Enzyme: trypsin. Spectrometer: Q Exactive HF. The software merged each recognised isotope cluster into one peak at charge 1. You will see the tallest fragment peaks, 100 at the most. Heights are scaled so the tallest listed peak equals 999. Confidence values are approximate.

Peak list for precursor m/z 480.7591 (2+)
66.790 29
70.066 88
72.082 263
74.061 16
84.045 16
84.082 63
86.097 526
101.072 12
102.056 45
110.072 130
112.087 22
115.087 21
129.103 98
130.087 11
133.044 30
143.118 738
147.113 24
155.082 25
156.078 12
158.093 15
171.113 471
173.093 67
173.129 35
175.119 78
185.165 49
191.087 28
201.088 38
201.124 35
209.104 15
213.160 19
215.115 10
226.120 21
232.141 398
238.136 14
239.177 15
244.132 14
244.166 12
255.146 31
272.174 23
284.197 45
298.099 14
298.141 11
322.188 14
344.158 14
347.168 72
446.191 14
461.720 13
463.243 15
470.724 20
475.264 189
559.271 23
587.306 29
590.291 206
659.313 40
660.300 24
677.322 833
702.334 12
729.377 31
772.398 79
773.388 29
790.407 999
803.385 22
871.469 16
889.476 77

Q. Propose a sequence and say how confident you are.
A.
* AVLSDKDGR	99%

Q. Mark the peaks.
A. 72.082 Imm-V, 84.082 Imm-K-NH3, 86.097 Imm-L/I, 112.087 Imm-R-NH3, 143.118 a2, 158.093 y1-NH3, 171.113 b2, 173.129 internal-LS-CO, 175.119 y1, 185.165 internal-VL-CO, 201.124 internal-LS, 213.160 internal-VL, 215.115 y2-NH3, 232.141 y2, 238.136 y4²⁺, 244.132 internal-DK, 284.197 b3, 347.168 y3, 446.191 internal-SDKD, 475.264 y4, 590.291 y5, 659.313 y6-H2O, 660.300 y6-NH3, 677.322 y6, 729.377 b7, 772.398 y7-H2O, 773.388 y7-NH3, 790.407 y7, 871.469 y8-H2O, 889.476 y8

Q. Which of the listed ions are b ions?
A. b2, b3 and b7.

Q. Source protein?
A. Secreted protein (SRIMR7_14805, A0ABY3YZE5), residues 277 to 285.